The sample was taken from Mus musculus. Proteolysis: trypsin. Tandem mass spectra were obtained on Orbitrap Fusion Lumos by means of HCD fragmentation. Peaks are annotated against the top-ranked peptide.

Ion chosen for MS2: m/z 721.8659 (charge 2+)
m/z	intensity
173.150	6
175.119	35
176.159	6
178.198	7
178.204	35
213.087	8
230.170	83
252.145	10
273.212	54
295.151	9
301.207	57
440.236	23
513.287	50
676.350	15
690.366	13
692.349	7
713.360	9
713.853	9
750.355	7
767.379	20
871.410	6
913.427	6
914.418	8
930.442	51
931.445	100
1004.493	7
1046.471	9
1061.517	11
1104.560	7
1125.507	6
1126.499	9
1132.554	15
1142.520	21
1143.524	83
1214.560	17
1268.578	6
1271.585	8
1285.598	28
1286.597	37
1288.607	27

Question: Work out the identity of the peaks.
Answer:
175.119: y1
230.170: tag ion
273.212: a1
295.151: y2-NH3
301.207: b1
440.236: y4
513.287: b3
676.350: b4
750.355: y7-NH3
767.379: y7
930.442: y8
1142.520: y10

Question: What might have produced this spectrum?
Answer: [TMT6plex]-APDYPTEGAHR - near certain, 99%

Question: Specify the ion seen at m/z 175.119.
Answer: The annotation at m/z 175.119 is y1, which stands for the last residue (R), charge 1+.

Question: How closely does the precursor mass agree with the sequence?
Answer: Calc. m/z 721.8649, error +1.4 ppm.